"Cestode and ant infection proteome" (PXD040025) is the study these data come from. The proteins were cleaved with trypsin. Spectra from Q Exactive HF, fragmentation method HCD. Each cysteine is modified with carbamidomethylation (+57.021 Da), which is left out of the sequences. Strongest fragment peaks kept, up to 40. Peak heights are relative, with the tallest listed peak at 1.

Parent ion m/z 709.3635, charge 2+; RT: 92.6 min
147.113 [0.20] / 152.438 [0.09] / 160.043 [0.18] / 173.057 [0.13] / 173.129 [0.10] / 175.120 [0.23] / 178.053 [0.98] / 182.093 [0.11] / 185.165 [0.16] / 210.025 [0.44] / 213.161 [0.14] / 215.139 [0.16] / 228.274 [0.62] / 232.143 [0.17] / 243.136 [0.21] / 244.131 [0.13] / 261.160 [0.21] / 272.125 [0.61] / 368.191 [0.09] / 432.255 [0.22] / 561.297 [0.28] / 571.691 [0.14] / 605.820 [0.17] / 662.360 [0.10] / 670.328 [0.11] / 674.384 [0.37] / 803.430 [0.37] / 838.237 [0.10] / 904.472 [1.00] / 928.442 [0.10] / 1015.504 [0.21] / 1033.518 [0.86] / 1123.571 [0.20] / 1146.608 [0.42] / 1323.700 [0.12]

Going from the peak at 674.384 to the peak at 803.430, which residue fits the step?
It works out to 129.046, which fits glutamate (E) (residue mass 129.043).

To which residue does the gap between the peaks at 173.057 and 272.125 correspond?
A residue mass of 99.068, that of valine (V), matches the observed gap of 99.068.

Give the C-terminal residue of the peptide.
The residue is arginine (R).

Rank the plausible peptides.
GDVLETEIESLGR (99%)

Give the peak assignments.
- 904.472: y8
- 1033.518: y9
- 272.125: b3
- 1146.608: y10
- 803.430: y7
- 674.384: y6
- 561.297: y5
- 175.120: y1
- 432.255: y4
- 1015.504: y9-H2O
- 243.136: int(LE)
- 232.143: y2
- 185.165: int(VL-CO)
- 215.139: int(LE-CO)
- 213.161: int(VL)
- 173.057: b2
- 244.131: a3

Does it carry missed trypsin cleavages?
Missed cleavages: none.